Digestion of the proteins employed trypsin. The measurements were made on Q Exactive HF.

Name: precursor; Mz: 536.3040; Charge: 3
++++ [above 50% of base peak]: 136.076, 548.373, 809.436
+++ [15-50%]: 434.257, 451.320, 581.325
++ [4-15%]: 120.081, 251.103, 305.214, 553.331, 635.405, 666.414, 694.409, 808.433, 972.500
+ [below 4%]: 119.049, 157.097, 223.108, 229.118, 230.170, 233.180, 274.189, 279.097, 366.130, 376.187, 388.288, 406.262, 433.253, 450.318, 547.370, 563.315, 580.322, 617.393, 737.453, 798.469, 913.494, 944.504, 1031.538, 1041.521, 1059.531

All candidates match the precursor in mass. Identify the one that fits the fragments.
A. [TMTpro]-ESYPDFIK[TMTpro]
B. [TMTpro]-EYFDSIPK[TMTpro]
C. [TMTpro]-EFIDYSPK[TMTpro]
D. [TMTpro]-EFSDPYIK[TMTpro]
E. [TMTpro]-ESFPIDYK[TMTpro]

Chosen: C ([TMTpro]-EFIDYSPK[TMTpro]). Matched b and y fragment ions: 2 for A, 4 for B, 11 for C, 3 for D and 2 for E.

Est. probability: 99%
Ions assigned:
- imm. F, 120.08
- imm. Y, 136.08
- internal YS-CO, 223.11
- internal ID, 229.12
- internal YS, 251.10
- internal DY, 279.10
- whole tag, 305.21
- internal DYS, 366.13
- internal FID, 376.19
- a1, 406.26
- b1, 434.26
- y1, 451.32
- y2, 548.37
- a2, 553.33
- b2-H2O, 563.32
- b2, 581.33
- y3-H2O, 617.39
- y3, 635.41
- a3, 666.41
- b3, 694.41
- y4, 798.47
- b4, 809.44
- y5, 913.49
- a5, 944.50
- b5, 972.50
- a6, 1031.54
- b6-H2O, 1041.52
- b6, 1059.53